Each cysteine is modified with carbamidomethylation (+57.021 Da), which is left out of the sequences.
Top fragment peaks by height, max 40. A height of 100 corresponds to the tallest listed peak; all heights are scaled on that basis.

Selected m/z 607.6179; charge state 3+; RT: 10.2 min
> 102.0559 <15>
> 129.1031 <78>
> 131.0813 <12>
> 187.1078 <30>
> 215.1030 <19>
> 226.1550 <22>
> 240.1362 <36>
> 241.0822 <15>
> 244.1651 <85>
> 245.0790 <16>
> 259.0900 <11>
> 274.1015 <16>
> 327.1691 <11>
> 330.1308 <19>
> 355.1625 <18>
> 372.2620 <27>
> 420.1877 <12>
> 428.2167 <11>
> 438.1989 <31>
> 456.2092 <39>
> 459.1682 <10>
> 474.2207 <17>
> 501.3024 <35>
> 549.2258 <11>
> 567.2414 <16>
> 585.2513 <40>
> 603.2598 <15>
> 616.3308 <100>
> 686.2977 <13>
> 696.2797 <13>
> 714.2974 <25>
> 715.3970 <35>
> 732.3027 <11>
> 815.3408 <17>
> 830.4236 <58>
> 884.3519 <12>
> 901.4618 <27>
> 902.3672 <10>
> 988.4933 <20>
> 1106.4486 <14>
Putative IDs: {"ESKEEETSADVDEKPK": "very high, 99%"}
Molecular formula: C74H121N19O34; Calculated monoisotopic mass: 1819.8323 Da; Mass error: -0.3 ppm; Explained intensity: 80%; Bond coverage: 11 of 15; Protein's organism: Oryctolagus cuniculus; Measured neutral mass: 1819.832 Da
Interpreted peaks:
> 102.0559 <15> a1
> 129.1031 <78> y1-18
> 131.0813 <12> ?
> 187.1078 <30> int DV-28
> 215.1030 <19> int DV
> 226.1550 <22> y2-18
> 240.1362 <36> ?
> 241.0822 <15> int EE-18
> 244.1651 <85> y2
> 245.0790 <16> ?
> 259.0900 <11> int EE
> 274.1015 <16> int SAD
> 327.1691 <11> b3-18
> 330.1308 <19> int DVD
> 355.1625 <18> ?
> 372.2620 <27> y3
> 420.1877 <12> ?
> 428.2167 <11> ?
> 438.1989 <31> ?
> 456.2092 <39> b4-18
> 459.1682 <10> int DVDE
> 474.2207 <17> b4
> 501.3024 <35> y4
> 549.2258 <11> ?
> 567.2414 <16> ?
> 585.2513 <40> b5-18
> 603.2598 <15> b5
> 616.3308 <100> y5
> 686.2977 <13> ?
> 696.2797 <13> ?
> 714.2974 <25> b6-18
> 715.3970 <35> y6
> 732.3027 <11> b6
> 815.3408 <17> b7-18
> 830.4236 <58> y7
> 884.3519 <12> ?
> 901.4618 <27> y8
> 902.3672 <10> b8-18
> 988.4933 <20> y9
> 1106.4486 <14> b10

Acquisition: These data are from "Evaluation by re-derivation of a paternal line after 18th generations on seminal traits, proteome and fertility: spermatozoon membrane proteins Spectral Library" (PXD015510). Sample from Oryctolagus cuniculus cuniculus. The study asks whether 18 generations of selection for daily growth in a paternal rabbit line changed seminal traits, seminal plasma and sperm proteome, and fertility, comparing two groups re-derived from vitrified embryos. This dataset is the spectral library for spermatozoon membrane proteins, built from a pool of all membrane samples. Experimental condition: strain: paternal line R; material: spermatozoa. Proteins were cut into peptides with trypsin. Data were collected on TripleTOF 5600.